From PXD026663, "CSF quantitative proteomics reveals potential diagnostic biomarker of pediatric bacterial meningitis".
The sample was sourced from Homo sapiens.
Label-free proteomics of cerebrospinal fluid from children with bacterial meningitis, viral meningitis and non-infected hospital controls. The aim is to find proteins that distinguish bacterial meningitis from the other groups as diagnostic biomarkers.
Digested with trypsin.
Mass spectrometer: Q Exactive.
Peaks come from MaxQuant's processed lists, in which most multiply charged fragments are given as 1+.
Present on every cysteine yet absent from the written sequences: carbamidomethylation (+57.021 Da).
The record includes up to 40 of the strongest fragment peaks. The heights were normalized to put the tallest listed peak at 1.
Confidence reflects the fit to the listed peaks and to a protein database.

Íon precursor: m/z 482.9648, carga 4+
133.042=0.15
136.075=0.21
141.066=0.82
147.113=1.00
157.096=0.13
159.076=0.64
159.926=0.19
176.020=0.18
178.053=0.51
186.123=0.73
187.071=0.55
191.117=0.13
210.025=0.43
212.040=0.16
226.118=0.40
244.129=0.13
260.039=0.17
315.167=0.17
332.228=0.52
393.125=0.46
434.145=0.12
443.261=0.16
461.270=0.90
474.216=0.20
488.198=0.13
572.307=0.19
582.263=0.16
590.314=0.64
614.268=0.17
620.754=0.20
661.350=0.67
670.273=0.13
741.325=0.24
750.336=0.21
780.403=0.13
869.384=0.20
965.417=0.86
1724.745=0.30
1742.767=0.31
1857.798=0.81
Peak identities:
141.066  b2-H2O
147.113  y1
159.076  b2
226.118  y2-H2O
244.129  y2
750.336  b8
1857.798  y18
Top candidate: ASASSFAQGISMEAMSEN[Ammonia-loss]K (very weak, 35%); alternatively anything else (moderate, 65%)